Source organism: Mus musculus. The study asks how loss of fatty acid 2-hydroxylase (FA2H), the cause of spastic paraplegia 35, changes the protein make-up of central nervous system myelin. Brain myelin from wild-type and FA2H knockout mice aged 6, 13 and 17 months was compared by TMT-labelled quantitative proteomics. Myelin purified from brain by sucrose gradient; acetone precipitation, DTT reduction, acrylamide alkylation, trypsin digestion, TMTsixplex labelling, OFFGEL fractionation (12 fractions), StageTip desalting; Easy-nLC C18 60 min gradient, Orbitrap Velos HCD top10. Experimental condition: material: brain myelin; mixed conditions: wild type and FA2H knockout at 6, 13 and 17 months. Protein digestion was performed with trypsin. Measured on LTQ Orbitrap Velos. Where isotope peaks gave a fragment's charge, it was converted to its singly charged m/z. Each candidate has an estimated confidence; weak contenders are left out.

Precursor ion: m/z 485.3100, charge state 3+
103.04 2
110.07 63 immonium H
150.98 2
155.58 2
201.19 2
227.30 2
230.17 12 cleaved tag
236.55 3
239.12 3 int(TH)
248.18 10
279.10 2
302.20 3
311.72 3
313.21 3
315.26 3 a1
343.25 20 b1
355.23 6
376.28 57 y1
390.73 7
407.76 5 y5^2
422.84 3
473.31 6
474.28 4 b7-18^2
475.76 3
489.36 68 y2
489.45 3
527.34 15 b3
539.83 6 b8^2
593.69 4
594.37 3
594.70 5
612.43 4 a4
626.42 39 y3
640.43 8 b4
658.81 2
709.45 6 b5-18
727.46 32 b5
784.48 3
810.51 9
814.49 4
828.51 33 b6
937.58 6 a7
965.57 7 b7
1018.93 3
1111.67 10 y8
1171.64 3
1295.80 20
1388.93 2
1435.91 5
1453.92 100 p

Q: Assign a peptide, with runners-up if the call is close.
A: (tmt)-IPSISTHIK(tmt), probability 99%